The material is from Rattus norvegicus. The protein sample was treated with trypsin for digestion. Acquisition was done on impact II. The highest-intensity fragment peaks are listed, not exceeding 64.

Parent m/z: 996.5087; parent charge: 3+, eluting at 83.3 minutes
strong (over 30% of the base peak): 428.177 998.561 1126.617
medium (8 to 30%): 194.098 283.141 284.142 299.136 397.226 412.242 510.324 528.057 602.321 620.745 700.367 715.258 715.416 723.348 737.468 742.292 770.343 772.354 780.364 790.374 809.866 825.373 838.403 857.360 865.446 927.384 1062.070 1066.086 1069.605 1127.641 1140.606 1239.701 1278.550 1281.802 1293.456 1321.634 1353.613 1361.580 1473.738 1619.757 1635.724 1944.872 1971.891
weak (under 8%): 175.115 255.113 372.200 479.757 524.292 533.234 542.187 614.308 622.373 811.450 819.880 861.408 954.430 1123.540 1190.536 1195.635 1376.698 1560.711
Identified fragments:
* 602.321 = y6
* 715.416 = y7
* 998.561 = y10
* 1069.605 = y11
* 1126.617 = y12
* 1239.701 = y13
* 1066.086 = y23^2
* 1195.635 = y26^2
* 299.136 = b4
* 428.177 = b5
* 857.360 = b10
* 954.430 = b11
* 1353.613 = b16
* 1635.724 = b19
* 1278.550 = b15-H2O
* 1560.711 = b18-H2O
* 283.141 = internal GPQ
Rank 1: GPSGEP[Oxidation]GTTGPP[Oxidation]GTAGPQGLLGAP[Oxidation]GILGLP[Oxidation]GSR, 0.35
Precursor neutral mass: 2986.504 Da